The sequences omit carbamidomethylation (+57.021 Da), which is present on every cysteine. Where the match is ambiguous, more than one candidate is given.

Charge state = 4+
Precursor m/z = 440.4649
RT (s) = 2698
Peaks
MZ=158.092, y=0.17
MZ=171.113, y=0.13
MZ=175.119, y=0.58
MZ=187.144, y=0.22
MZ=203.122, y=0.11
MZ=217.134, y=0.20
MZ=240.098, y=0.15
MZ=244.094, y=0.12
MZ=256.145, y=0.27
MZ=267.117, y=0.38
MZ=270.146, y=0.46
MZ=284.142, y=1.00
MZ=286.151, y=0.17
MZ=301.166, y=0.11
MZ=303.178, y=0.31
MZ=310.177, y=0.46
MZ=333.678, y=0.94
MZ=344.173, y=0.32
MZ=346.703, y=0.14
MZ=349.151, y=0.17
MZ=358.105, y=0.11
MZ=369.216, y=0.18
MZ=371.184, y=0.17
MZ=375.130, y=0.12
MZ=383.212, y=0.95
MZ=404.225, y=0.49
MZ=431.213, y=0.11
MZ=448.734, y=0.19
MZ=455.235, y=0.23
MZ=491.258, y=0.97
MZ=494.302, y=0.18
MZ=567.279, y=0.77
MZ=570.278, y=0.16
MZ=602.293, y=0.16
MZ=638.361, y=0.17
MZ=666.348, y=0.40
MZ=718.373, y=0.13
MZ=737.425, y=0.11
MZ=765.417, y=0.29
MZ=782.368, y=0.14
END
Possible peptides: {"RSWHVVMQDESTQR": "very strong, 99%"}
Mods: none
Theoretical neutral mass: 1757.8268 Da
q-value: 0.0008
Order taken from the database: R1-H4, Q8-D9
Fragment ions: y1+ (175.12) | y2+ (303.18) | y3+ (404.23) | y4+ (491.26) | b4+ (567.28) | b4++ (284.14) | b5+ (666.35) | b5++ (333.68) | b6+ (765.42) | b6++ (383.21) | b7++ (448.73) | b9++ (570.28) | y1-NH3+ (158.09) | y2-NH3+ (286.15) | y5-H2O+ (602.29) | a6+ (737.43) | int(QD) (244.09)

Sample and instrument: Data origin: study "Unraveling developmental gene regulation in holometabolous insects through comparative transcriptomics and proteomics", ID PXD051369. The sample comes from Bombyx mori. Recorded for this sample: material: whole animal; time: egg, freshly laid (white); stage: egg. Digested with trypsin. Spectra were acquired by HCD fragmentation; the instrument was Orbitrap Exploris 480.